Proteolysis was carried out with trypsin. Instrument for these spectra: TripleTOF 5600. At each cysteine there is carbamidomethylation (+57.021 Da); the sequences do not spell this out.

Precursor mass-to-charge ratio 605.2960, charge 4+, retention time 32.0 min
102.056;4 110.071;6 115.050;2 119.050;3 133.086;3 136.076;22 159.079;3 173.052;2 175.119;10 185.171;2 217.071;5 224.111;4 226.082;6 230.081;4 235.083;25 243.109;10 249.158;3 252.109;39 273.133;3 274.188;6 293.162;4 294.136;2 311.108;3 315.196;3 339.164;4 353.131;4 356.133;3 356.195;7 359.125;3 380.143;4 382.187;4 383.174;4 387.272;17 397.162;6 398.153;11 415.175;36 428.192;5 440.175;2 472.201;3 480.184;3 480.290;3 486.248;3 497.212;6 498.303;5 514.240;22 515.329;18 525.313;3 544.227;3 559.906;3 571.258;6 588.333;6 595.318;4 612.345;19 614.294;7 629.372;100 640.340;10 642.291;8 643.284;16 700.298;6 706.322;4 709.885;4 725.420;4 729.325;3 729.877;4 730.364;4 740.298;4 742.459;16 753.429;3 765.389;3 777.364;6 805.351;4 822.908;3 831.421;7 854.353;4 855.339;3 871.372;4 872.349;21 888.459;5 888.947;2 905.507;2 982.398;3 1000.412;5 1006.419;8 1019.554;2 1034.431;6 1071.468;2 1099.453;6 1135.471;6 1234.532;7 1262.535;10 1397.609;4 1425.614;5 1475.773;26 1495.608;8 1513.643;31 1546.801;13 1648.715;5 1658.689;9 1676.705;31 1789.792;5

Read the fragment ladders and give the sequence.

Taking the precursor at m/z 605.2960 with its charge of 4+, we get a neutral mass of 2417.155 Da.

Series: y; read from: C-terminus; start: water plus a proton (19.018):
y1 175.119: +156.101 = R
y2 274.188: +99.069 = V
y3 387.272: +113.084 = L/I
y4 515.329: +128.057 = Q
y5 629.372: +114.043 = N
y6 742.459: +113.087 = L/I
y7 905.507: +163.048 = Y
y8 1019.554: +114.047 = N
y 1475.773: +456.219 = a stretch that the mass alone does not identify
y 1546.801: +71.028 = A
Subtract the last y ion from the whole peptide (MH+): 871.36 = a stretch that the mass alone does not identify

b series (read from the N-terminus; start 1.007, a proton):
b2 252.109: +251.102 = a gap that may be H + N (this step gives no order)
b3 415.175: +163.066 = Y
b4 514.240: +99.065 = V
b5 643.284: +129.044 = E
b6 700.298: +57.014 = G
b8 872.349: +172.051 = a gap that may be D + G (this step gives no order)
b 1000.412: +128.063 = a gap that may be Q, or A + G (this step gives no order)
b 1513.643: +513.231 = a stretch that the mass alone does not identify
b 1676.705: +163.062 = Y
b 1789.792: +113.087 = L/I

The complement of y 1475.773 lies 57.02 from b 1000.412: G
The complement of y 1019.554 lies 399.20 from b 1000.412: a stretch that the mass alone does not identify

Partial sequence: <251.102>YVEG<172.051>AG<399.20>NYLNQLVR. Each L may be isoleucine.

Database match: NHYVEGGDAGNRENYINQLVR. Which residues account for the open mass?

251.102 Da is NH, whose residues add up to 251.102.
172.051 Da is GD, whose residues add up to 172.048.
399.20 Da is NRE, whose residues add up to 399.187.
Whole peptide: calculated 2417.147 Da, measured 2417.155.

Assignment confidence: 99%
Annotated peaks: 629.372 y5, 252.109 b2, 415.175 b3, 1513.643 b14, 1676.705 b15, 1475.773 y12, 235.083 b2-NH3, 136.076 immonium Y, 514.240 b4, 872.349 b8, 612.345 y5-NH3, 515.329 y4, 387.272 y3, 643.284 b5, 742.459 y6, 1546.801 y13, 398.153 b3-NH3, 243.109 int(NQ), 175.119 y1, 1658.689 b15-H2O, 1495.608 b14-H2O, 356.195 int(INQ), 831.421 y14^2+, 110.071 immonium H, 497.212 b4-NH3, 397.162 b3-H2O, 700.298 b6, 274.188 y2, 1789.792 b16, 498.303 y4-NH3, 1648.715 a15, 1000.412 b10, 224.111 a2, 102.056 immonium E, 725.420 y6-NH3, 740.298 b7-NH3, 854.353 b8-H2O, 709.885 y11^2+, 729.877 y12-NH3^2+, 472.201 b9^2+, 486.248 a4, 765.389 y13-NH3^2+, 315.196 y5^2+, 855.339 b8-NH3, 982.398 b10-H2O, 822.908 y14-NH3^2+, 905.507 y7, 1019.554 y8, 115.050 int(GG)